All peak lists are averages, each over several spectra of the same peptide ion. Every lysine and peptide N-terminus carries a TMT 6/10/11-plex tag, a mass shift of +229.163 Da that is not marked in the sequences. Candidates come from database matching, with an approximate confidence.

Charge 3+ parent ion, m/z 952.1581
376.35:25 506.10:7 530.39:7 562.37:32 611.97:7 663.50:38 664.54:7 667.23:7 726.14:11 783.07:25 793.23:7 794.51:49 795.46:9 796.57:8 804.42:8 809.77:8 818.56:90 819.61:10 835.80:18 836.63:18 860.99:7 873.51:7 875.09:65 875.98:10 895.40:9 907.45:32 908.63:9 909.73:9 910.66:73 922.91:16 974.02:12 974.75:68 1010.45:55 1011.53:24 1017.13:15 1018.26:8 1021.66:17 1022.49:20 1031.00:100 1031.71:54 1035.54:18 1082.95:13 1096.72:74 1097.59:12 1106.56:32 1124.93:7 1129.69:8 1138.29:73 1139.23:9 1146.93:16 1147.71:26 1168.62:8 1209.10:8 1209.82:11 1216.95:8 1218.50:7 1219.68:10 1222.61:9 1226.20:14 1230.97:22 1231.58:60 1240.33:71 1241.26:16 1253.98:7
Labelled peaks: y1 at 376.35; y2 at 562.37; y3 at 663.50; y4 at 794.51; y5 at 907.45; y6 at 1035.54; y7 at 1106.56; y8 at 1219.68; y14^2 at 922.91; y19^2 at 1231.58; b2 at 530.39; b3 at 667.23; b5 at 895.40; b6 at 1010.45; b8 at 1222.61; b8^2 at 611.97; b10^2 at 726.14; b11^2 at 783.07; b12^2 at 818.56; b14^2 at 910.66; b15^2 at 974.75; b16^2 at 1031.00; b17^2 at 1096.72; b18^2 at 1146.93; b19^2 at 1240.33; b18-18^2 at 1138.29; y3 13C at 664.54; y4 13C at 795.46; y5 13C at 908.63; b6 13C at 1011.53
Proposed peptide: YHHEVDPDEVNALAQLMTWK 0.99
PTMs: only the fixed ones
Chemical formula: C123[13C]8H198N30[15N]2O37S
Monoisotopic mass: 2853.4525 Da
Matched intensity: 68%
Source protein: Glutamate dehydrogenase (GDH1, Q43260)
Protein positions: 71-90
Organism: Zea mays

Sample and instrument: The sample material stems from Zea mays. Dissociation method: CID. Fragment m/z values are accurate only to about 0.5.